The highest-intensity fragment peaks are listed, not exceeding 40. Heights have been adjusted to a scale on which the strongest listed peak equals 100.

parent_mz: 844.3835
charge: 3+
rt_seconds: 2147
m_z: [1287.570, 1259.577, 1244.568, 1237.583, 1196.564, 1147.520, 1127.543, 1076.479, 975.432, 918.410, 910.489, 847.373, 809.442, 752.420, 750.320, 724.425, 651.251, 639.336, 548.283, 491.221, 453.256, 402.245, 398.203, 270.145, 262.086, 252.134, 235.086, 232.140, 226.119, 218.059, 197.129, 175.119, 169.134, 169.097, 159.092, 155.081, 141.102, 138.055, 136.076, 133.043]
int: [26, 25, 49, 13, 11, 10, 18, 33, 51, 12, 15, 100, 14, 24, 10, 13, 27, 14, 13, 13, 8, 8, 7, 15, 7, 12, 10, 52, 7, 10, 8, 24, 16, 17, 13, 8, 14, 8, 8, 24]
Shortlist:
  RPGAAWLGTC[Carbamidomethyl]GC[Carbamidomethyl]PATGAPVC[Carbamidomethyl]GSDGR	99%
Modifications: carbamidomethylation on C10, carbamidomethylation on C12 and carbamidomethylation on C20; Formula: C103H163N35O34S3; Matched intensity: 91%; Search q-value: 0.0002; Source protein: HtrA serine peptidase 4 (HTRA4, F6QQ32); Precursor neutral mass: 2530.129 Da
What each peak is: y1 = 175.119, y2 = 232.140, y5 = 491.221, y6 = 651.251, y7 = 750.320, y8 = 847.373, y9 = 918.410, y10 = 975.432, y11 = 1076.479, y12 = 1147.520, y13 = 1244.568, b5 = 453.256, b6 = 639.336, b7 = 752.420, b8 = 809.442, b9 = 910.489, b11 = 1127.543, b12 = 1287.570, a7 = 724.425, a12 = 1259.577, int PA-28 = 141.102, int PG = 155.081, int PA = 169.097, int PV-28 = 169.134, int PV = 197.129, int C[Carbamidomethyl]G = 218.059, int PGA = 226.119, int PAT-18 = 252.134, int TC[Carbamidomethyl] = 262.086, int PAT = 270.145, int PATGA = 398.203, imm C(cam) = 133.043, imm W = 159.092

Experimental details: The sample was obtained from Equus caballus. The sample: material: synovial fluid; health: osteochondrosis; extract: ProteoMiner low-abundance protein enrichment, on-bead tryptic digest. Protein digestion was performed with trypsin. Spectra from Q Exactive.